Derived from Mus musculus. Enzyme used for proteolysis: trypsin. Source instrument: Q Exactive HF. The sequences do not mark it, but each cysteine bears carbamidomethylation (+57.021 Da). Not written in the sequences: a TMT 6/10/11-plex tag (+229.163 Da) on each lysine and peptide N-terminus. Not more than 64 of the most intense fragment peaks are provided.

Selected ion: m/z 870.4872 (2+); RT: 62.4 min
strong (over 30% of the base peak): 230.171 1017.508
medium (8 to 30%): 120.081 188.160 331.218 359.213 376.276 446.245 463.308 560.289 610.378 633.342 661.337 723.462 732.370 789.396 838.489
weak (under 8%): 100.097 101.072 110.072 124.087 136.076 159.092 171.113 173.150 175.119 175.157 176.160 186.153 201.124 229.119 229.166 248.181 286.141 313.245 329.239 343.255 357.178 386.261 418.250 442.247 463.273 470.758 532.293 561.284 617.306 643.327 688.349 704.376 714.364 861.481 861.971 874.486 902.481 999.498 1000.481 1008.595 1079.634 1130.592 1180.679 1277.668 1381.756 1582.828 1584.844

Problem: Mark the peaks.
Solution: {"230.171": "cleaved tag", "1017.508": "b8", "376.276": "y1", "359.213": "b1", "463.308": "y2", "610.378": "y3", "789.396": "b6", "723.462": "y4", "331.218": "a1", "560.289": "b3", "661.337": "b4", "446.245": "b2", "732.370": "b5", "633.342": "a4", "838.489": "y5", "120.081": "imm F", "1008.595": "y7", "532.293": "a3", "902.481": "b7", "874.486": "a7", "418.250": "a2", "704.376": "a5", "1130.592": "b9", "1079.634": "y8", "1000.481": "b8-NH3", "643.327": "b4-H2O", "999.498": "b8-H2O", "357.178": "internal AGID", "286.141": "internal GID", "714.364": "b5-H2O", "1381.756": "y11", "201.124": "internal ID-CO", "229.119": "internal ID", "1180.679": "y9", "861.481": "precursor-H2O²⁺", "171.113": "internal GI", "861.971": "precursor-NH3²⁺", "1277.668": "b10"}

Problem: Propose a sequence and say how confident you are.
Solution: ESNTAGIDIFSK
ID confidence: high